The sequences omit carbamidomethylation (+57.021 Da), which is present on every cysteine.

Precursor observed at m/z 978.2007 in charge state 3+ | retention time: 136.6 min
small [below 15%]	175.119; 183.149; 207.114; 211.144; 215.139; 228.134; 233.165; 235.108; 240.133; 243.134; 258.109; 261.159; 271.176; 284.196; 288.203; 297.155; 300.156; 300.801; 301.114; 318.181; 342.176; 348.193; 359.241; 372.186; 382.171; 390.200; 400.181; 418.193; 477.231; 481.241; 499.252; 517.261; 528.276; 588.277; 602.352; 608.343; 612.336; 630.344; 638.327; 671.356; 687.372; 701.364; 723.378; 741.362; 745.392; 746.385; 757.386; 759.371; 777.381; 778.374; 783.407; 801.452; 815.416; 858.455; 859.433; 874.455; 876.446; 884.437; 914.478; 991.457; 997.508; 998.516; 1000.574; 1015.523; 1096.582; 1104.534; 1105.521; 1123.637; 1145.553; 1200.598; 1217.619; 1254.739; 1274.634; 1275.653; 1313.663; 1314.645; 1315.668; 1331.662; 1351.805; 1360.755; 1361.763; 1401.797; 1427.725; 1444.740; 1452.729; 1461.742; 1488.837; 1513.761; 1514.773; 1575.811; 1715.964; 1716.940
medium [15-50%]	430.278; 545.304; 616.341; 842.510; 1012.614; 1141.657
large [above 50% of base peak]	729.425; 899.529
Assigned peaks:
y1: 175.119
y2: 288.203
y3: 359.241
y4: 430.278
y5: 545.304
y6: 616.341
y7: 729.425
y8: 842.510
y9: 899.529
y10: 1012.614
y11: 1141.657
y12: 1254.739
y13: 1401.797
y14: 1488.837
y17: 1715.964
b5: 418.193
b6: 517.261
b7: 630.344
b8: 777.381
b9: 876.446
b11: 1104.534
b12: 1217.619
b13: 1274.634
b14: 1331.662
b15: 1444.740
y2-NH3: 271.176
y5-NH3: 528.276
y11-H2O: 1123.637
b4-H2O: 301.114
b5-H2O: 400.181
b6-H2O: 499.252
b7-H2O: 612.336
b8-H2O: 759.371
b12-NH3: 1200.598
b14-NH3: 1314.645
b15-NH3: 1427.725
b16-H2O: 1513.761
a5: 390.200
a7: 602.352
internal SF-CO: 207.114
internal LE-CO: 215.139
internal NL: 228.134
internal FL-CO: 233.165
internal SF: 235.108
internal LE: 243.134
internal ADA: 258.109
internal FL: 261.159
internal LGI: 284.196
internal ELG: 300.156
internal NNL: 342.176
internal LSF: 348.193
internal SFLE: 477.231
b16-H2O isotope: 1514.773
Best candidate: SGSSVVLM[Oxidation]VNNLGGLSFLELGIIADAAIR [99%]
Formula: C129H218N34O41S
Monoisotopic mass: 2931.5739 Da
Error: +2.2 ppm
Explained intensity: 81%
Cleavages seen: 23 of 28
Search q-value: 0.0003
Protein: Triokinase/FMN cyclase (Tkfc, Q4KLZ6)
Protein positions: 258-286
Taxon: Rattus norvegicus
Observed mass: 2931.580 Da
Order not shown by the fragments: S1-V5

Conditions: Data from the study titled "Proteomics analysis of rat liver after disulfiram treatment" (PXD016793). Organism(s): Rattus norvegicus. Conditions of this sample: strain: Sprague-Dawley; material: liver; treatment: none (standard diet alone); dose: 0 mg/kg body weight; medium: standard diet; time: 12 weeks. The proteins underwent trypsin digestion. Acquired on Q Exactive with HCD.